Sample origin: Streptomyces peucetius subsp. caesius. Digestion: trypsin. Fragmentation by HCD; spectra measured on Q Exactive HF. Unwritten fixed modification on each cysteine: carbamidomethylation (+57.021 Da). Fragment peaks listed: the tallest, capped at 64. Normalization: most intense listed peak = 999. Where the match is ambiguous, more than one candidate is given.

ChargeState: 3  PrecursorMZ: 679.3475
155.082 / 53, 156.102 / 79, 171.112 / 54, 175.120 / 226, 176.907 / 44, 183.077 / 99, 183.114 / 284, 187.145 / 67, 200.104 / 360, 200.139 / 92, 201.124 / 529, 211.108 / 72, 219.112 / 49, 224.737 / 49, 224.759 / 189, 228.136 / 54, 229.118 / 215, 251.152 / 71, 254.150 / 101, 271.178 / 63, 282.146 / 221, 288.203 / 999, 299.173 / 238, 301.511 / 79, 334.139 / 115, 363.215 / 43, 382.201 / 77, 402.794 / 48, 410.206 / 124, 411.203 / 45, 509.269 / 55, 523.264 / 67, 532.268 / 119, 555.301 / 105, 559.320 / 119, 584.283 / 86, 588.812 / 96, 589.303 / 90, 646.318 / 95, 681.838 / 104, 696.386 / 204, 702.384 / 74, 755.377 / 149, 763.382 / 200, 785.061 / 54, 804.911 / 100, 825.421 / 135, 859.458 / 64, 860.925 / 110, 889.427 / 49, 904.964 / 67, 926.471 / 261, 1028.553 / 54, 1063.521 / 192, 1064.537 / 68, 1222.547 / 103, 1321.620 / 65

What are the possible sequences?
EVAQVFADLHTEHGVDLR
Est. probability: 0.99
Other candidates: none

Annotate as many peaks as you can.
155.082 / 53 ?, 156.102 / 79 ?, 171.112 / 54 int. VA, 175.120 / 226 y1, 176.907 / 44 ?, 183.077 / 99 ?, 183.114 / 284 ?, 187.145 / 67 ?, 200.104 / 360 int. AQ, 200.139 / 92 int. QV-CO, 201.124 / 529 a2, 211.108 / 72 b2-H2O, 219.112 / 49 int. FA, 224.737 / 49 ?, 224.759 / 189 ?, 228.136 / 54 int. QV, 229.118 / 215 b2, 251.152 / 71 int. LH, 254.150 / 101 ?, 271.178 / 63 y2-NH3, 282.146 / 221 b3-H2O, 288.203 / 999 y2, 299.173 / 238 int. VAQ, 301.511 / 79 ?, 334.139 / 115 int. FAD, 363.215 / 43 ?, 382.201 / 77 ?, 402.794 / 48 ?, 410.206 / 124 b4-H2O, 411.203 / 45 ?, 509.269 / 55 b5-H2O, 523.264 / 67 y9-H2O++, 532.268 / 119 y9++, 555.301 / 105 ?, 559.320 / 119 y5, 584.283 / 86 ?, 588.812 / 96 y10++, 589.303 / 90 ?, 646.318 / 95 y11++, 681.838 / 104 y12++, 696.386 / 204 y6, 702.384 / 74 ?, 755.377 / 149 y13++, 763.382 / 200 ?, 785.061 / 54 ?, 804.911 / 100 y14++, 825.421 / 135 y7, 859.458 / 64 ?, 860.925 / 110 ?, 889.427 / 49 ?, 904.964 / 67 ?, 926.471 / 261 y8, 1028.553 / 54 ?, 1063.521 / 192 y9, 1064.537 / 68 ?, 1222.547 / 103 ?, 1321.620 / 65 ?

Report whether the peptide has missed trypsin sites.
No missed sites.

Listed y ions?
y1, y2, y5, y6, y7, y8, y9, y10, y11, y12, y13 and y14.